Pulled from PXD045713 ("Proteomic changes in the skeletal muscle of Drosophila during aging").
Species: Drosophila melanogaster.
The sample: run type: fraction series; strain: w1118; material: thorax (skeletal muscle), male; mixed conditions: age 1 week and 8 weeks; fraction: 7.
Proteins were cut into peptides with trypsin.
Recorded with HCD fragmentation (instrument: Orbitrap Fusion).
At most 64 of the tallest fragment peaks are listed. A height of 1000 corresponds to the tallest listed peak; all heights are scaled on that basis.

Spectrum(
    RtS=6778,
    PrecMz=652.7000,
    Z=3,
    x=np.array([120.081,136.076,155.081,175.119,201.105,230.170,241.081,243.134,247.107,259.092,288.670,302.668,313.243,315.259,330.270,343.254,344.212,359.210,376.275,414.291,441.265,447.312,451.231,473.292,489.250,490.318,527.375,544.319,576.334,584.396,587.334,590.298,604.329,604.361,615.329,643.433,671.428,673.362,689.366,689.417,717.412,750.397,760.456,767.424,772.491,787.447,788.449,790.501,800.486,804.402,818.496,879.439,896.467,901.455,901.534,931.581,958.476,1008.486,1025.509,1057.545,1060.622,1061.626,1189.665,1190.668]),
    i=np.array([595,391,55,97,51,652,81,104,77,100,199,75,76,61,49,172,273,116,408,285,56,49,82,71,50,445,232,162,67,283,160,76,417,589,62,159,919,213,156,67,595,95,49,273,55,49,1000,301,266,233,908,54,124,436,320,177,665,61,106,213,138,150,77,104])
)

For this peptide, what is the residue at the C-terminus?
K = lysine.

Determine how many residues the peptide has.
Length: 13 residues.

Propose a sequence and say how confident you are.
[TMT6plex]-LALGSFIEEYNNK[TMT6plex], 0.99

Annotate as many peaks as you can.
b5 at 671.43, b6 at 818.50, tag ion at 230.17, immonium F at 120.08, y3 at 604.36, y2 at 490.32, y1 at 376.28, immonium Y at 136.08, a6 at 790.50, b2 at 414.29, b4 at 584.40, y4 at 767.42, b6-H2O at 800.49, b3 at 527.38, b7 at 931.58, b1 at 343.25, y3-NH3 at 587.33, a5 at 643.43, b8 iso1 at 1061.63, b8 at 1060.62, y5 at 896.47, y6 at 1025.51, int IE at 243.13, b9 iso1 at 1190.67, int EE at 259.09, y4-NH3 at 750.40, int EE-H2O at 241.08, b9 at 1189.67, y2-NH3 at 473.29, a1 at 315.26, y6-NH3 at 1008.49, y5-NH3 at 879.44
Looks chimeric with: [TMT6plex]-NPYLALVGPMEQQLR (3+), giving y1 at 175.12, b2 at 441.27, y4 at 544.32, b3 at 604.33, y5 at 673.36, b4 at 717.41, b5 at 788.45, y6 at 804.40, y7 at 901.46, b6 at 901.53, y8 at 958.48, y9 at 1057.55